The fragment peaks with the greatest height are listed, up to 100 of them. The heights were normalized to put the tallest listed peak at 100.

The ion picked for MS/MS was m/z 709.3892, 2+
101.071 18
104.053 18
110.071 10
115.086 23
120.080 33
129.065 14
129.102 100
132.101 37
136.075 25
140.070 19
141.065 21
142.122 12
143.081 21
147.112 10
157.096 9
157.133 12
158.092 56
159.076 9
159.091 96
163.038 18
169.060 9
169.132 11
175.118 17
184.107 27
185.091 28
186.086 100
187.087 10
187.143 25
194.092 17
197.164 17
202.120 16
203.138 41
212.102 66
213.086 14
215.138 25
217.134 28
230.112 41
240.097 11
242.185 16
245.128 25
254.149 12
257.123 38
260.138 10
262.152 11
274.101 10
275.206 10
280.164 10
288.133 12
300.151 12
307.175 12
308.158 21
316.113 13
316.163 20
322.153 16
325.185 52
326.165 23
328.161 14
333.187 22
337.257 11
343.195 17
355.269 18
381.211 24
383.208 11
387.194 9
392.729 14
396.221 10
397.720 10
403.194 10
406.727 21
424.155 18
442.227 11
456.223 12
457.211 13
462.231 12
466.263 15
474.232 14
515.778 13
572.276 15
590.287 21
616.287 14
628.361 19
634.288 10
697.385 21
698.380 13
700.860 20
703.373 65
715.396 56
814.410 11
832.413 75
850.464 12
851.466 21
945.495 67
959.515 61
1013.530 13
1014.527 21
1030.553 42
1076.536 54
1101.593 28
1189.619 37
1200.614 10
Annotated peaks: 132.101: y1 +L, 203.138: y2 +A, 703.373: y7, 242.185: b2 +KL, 355.269: b3 +L, 628.361: b6 +TGD, 715.396: b7 +S, 406.727: b8++ +P, 959.515: b9 +F, 1030.553: b10 +A, 515.778: b10++, 1101.593: b11 +A, 300.151: y3-NH3, 442.227: y5-NH3, 337.257: b3-H2O, 697.385: b7-H2O, 397.720: b8-H2O++, 1013.530: b10-NH3, 257.123: AAN internal, 274.101: TGD internal, 316.163: PFA internal, 328.161: AANA internal, 403.194: SPFA internal, 572.276: PFAANA internal, 120.080: F immonium
Top candidate: KLLTGDSPFAANAL
Posterior probability: 99%
Modified residues: none
Calculated mass: 1416.7613 Da
Precursor mass error: +1.8 ppm
Cleavages seen: 10 of 13
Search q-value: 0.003
Neutral mass: 1416.764 Da
Residues whose order the peaks leave open: K1-L2, T4-D6

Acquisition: Protein cleavage by trypsin. Ions fragmented via HCD.